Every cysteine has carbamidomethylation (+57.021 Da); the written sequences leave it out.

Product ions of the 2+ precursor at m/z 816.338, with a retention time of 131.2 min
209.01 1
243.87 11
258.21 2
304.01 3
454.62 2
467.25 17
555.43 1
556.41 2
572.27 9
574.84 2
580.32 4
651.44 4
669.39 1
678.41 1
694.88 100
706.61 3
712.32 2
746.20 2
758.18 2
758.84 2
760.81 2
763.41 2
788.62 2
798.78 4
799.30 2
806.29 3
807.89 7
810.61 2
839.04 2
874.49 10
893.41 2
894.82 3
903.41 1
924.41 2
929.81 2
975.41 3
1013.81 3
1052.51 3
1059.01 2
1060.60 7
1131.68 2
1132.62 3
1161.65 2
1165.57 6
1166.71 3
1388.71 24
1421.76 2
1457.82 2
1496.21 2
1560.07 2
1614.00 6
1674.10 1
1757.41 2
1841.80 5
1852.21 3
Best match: DQPCAWYMIYER
Conf.: high, 99%
Other contenders: none
Mods: only the fixed ones
Elemental formula: C73H102N18O21S2
Intensity explained: 64%
Taxon: Desulfonema magnum
Assigned peaks:
209.01 1 unknown
243.87 11 unknown
258.21 2 unknown
304.01 3 unknown
454.62 2 unknown
467.25 17 y3
555.43 1 unknown
556.41 2 unknown
572.27 9 b5
574.84 2 unknown
580.32 4 y4
651.44 4 unknown
669.39 1 unknown
678.41 1 unknown
694.88 100 y10++
706.61 3 unknown
712.32 2 unknown
746.20 2 unknown
758.18 2 unknown
758.84 2 y11++
760.81 2 unknown
763.41 2 unknown
788.62 2 unknown
798.78 4 unknown
799.30 2 unknown
806.29 3 unknown
807.89 7 unknown
810.61 2 unknown
839.04 2 unknown
874.49 10 y6
893.41 2 a7
894.82 3 unknown
903.41 1 b7-H2O
924.41 2 unknown
929.81 2 unknown
975.41 3 unknown
1013.81 3 unknown
1052.51 3 b8
1059.01 2 unknown
1060.60 7 y7
1131.68 2 y8
1132.62 3 unknown
1161.65 2 unknown
1165.57 6 b9
1166.71 3 b9 isotope
1388.71 24 y10
1421.76 2 unknown
1457.82 2 b11
1496.21 2 unknown
1560.07 2 unknown
1614.00 6 unknown
1674.10 1 unknown
1757.41 2 unknown
1841.80 5 unknown
1852.21 3 unknown

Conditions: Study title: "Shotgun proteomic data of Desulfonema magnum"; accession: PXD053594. The biological source of the sample is Desulfonema magnum str. Montpellier. Cell pellets lysed in urea/thiourea buffer, reduced, alkylated, in-solution trypsin digest (1 µg); nanoLC trap-column with 25 cm C18 column, 240 min gradient; captive spray ESI, amaZon speed ETD ion trap, positive mode, top-20 MS/MS. Recorded for this sample: material: cells; medium: 4-hydroxybenzoate; extract: whole-cell lysate, in-solution tryptic digest (shotgun). Cleaved with trypsin. What were the spectra measured on? Bruker Daltonics amaZon series. Fragment masses are of low resolution, good to about 0.5 m/z.